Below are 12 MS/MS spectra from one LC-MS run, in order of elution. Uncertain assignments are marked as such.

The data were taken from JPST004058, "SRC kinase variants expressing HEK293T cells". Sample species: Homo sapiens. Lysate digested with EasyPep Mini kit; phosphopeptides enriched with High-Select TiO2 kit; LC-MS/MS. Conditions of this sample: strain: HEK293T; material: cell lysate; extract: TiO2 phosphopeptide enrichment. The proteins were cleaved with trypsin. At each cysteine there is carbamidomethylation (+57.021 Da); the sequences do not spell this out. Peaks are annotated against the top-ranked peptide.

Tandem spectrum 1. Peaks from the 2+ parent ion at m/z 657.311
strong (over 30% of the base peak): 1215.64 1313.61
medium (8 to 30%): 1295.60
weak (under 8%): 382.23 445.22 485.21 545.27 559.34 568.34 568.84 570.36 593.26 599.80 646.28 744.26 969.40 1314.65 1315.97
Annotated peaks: precursor at 1313.61, y5 at 570.36, b7^2 at 485.21, b3-H3PO4 at 382.23, b7 at 969.40, b5-H3PO4 at 646.28, b5 at 744.26
Proposed sequence: RRS(ph)PS(ph)PKPTK
Probability correct: 90%

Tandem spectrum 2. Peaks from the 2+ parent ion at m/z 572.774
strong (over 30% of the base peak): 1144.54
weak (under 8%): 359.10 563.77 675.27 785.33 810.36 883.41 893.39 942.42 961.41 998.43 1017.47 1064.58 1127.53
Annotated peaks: precursor at 1144.54, precursor-H2O^2 at 563.77, b6 at 810.36, y5 at 675.27, b8 at 998.43, y7-H2O at 942.42, b7-H2O at 893.39
Proposed sequence: ALERPY(ph)TSK
Probability correct: 90%

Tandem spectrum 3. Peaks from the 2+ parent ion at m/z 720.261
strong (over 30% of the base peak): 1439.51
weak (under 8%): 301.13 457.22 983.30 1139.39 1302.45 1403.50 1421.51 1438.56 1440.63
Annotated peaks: precursor at 1439.51, y9 at 1139.39, y10 at 1302.45, b2 at 301.13, y7 at 983.30, b4 at 457.22
Proposed sequence: HYGVY(ph)SCEGCK
Probability correct: 85%

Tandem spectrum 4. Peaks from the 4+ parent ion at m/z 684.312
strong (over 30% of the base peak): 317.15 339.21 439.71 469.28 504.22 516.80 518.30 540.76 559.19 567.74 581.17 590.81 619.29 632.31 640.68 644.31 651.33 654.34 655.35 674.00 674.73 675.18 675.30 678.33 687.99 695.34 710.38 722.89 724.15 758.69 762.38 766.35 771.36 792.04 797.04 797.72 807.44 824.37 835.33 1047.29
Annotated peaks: y9^2 at 516.80, y14^2 at 771.36, y18^3 at 687.99, y14-H2O^2 at 762.38, y7 at 807.44, y20^3 at 758.69, y6 at 710.38, b6-NH3 at 559.19
Proposed sequence: GSTTNDPPKQS(ph)PGSTS(ph)PKPPHTLSR
Probability correct: 35%
Runners-up: GSTTNDPPKQS(ph)PGS(ph)TSPKPPHTLSR (confidence 20%); GSTTNDPPKQSPGS(ph)TS(ph)PKPPHTLSR (confidence 15%); GSTTNDPPKQS(ph)PGST(ph)SPKPPHTLSR (confidence 5%)
These differ only in where the modification sits.

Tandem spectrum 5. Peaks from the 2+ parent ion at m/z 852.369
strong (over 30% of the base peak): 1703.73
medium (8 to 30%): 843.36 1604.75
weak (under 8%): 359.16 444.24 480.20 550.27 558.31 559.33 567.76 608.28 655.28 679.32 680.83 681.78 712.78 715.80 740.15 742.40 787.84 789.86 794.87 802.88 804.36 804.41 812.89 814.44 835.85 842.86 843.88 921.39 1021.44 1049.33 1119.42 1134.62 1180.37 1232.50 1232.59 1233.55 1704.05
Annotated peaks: precursor at 1703.73, precursor-H2O^2 at 843.36, y9-H3PO4 at 1021.44, y13^2 at 787.84, y10-H3PO4^2 at 567.76, y5 at 679.32, b3 at 359.16, y9 at 1119.42, y4 at 550.27, y10 at 1232.50
Proposed sequence: ETQIITGS(ph)DESCRK
Probability correct: 60%
Runners-up: ETQIIT(ph)GSDESCRK (confidence 30%)
These differ only in where the modification sits.

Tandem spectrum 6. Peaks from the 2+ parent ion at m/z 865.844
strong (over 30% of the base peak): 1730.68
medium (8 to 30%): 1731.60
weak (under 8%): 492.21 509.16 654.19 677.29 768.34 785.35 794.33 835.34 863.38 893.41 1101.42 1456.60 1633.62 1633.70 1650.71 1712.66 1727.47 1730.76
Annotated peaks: precursor at 1730.68, y6 at 677.29, b4 at 509.16, y4 at 492.21, b7 at 794.33
Proposed sequence: HAGY(ph)SVVEMNASDDR
Probability correct: 80%
Runners-up: HAGYS(ph)VVEMNASDDR (confidence 5%)
These differ only in where the modification sits.

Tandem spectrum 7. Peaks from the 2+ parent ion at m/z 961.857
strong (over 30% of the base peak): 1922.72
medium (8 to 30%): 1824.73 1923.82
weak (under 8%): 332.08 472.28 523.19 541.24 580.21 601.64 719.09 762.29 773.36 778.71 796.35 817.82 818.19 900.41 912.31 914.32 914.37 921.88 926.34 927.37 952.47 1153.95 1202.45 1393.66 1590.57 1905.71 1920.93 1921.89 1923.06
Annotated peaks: precursor at 1922.72, y5 at 762.29, b8-H2O at 900.41, b5 at 541.24
Proposed sequence: FAQHGTFEY(ph)EYS(ph)QR
Probability correct: 20%
Runners-up: FAQHGT(ph)FEYEY(ph)SQR (confidence 15%); FAQHGTFEY(ph)EY(ph)SQR (confidence 10%); FAQHGT(ph)FEYEYS(ph)QR (confidence 10%)
These differ only in where the modification sits.

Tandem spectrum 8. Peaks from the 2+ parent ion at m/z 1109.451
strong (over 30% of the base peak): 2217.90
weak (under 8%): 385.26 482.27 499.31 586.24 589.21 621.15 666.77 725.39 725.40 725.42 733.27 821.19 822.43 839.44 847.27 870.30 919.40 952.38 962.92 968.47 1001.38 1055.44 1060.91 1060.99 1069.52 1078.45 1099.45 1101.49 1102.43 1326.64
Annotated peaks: precursor at 2217.90, y6 at 725.40, y7 at 839.44, y11 at 1326.64, y9 at 1069.52, y3 at 385.26
Proposed sequence: VTDDM(ox)Y(ph)AEQTENPENPLR
Probability correct: 75%
Runners-up: VT(ph)DDM(ox)YAEQTENPENPLR (confidence 15%)
These differ only in where the modification sits.

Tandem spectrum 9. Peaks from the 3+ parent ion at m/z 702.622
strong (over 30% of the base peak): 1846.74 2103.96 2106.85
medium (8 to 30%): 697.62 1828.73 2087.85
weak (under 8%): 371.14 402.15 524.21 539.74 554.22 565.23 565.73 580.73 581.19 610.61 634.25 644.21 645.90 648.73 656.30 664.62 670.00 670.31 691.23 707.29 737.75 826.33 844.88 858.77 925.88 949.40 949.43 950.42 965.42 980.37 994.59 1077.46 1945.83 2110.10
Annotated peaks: y14 at 1846.74, y14-H2O at 1828.73, internal CQQH at 554.22, y15 at 1945.83, y11-NH3^2 at 707.29, y8 at 1077.46, b15^2 at 980.37, b13-NH3^2 at 858.77, y7 at 949.40
Proposed sequence: CVCQQHSEQMY(ph)SDLIK
Probability correct: 65%
Runners-up: CVCQQHSEQMYS(ph)DLIK (confidence 20%)
These differ only in where the modification sits.

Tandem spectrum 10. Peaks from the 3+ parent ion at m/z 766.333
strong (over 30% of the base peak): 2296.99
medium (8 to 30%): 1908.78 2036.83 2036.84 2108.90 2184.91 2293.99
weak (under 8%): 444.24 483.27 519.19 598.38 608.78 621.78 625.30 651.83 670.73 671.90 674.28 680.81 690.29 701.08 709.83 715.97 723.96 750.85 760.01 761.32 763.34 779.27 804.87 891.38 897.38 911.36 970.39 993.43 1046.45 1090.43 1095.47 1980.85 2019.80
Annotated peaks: precursor at 2296.99, y16 at 2036.84, y15 at 1908.78, y16-NH3 at 2019.80, y11-H2O^2 at 680.81, y10^2 at 625.30, y13^2 at 804.87, b14^2 at 911.36
Proposed sequence: LFQGY(ph)ETEEREETELSEK
Probability correct: 90%

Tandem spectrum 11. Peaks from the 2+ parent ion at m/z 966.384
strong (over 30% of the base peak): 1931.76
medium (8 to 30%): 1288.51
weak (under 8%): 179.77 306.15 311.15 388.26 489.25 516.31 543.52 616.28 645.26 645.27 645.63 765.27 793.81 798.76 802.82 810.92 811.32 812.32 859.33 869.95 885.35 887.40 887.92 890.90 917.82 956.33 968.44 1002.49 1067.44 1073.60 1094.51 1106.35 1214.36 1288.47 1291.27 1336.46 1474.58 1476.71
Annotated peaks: precursor at 1931.76, y10 at 1288.51, y4 at 516.31, y13^2 at 811.32, y13-NH3^2 at 802.82, y3 at 388.26, y12 at 1474.58, y7 at 887.40
Proposed sequence: YFFGEGY(ph)TY(ph)GAQLQK
Probability correct: 75%
Runners-up: YFFGEGYT(ph)Y(ph)GAQLQK (confidence 15%)
These differ only in where the modification sits.

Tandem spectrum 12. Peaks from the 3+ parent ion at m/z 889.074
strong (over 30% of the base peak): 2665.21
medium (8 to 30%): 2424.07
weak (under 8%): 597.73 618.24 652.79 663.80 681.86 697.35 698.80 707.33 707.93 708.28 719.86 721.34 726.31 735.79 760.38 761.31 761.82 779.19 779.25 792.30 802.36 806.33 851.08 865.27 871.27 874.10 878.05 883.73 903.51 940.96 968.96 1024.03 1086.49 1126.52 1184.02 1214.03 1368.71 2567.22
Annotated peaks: precursor at 2665.21
Proposed sequence: EIGDGEEGSGQRPEEIPMDLT(ph)VVK
Probability correct: 30%
Runners-up: EIGDGEEGS(ph)GQRPEEIPMDLTVVK (confidence 20%)
These differ only in where the modification sits.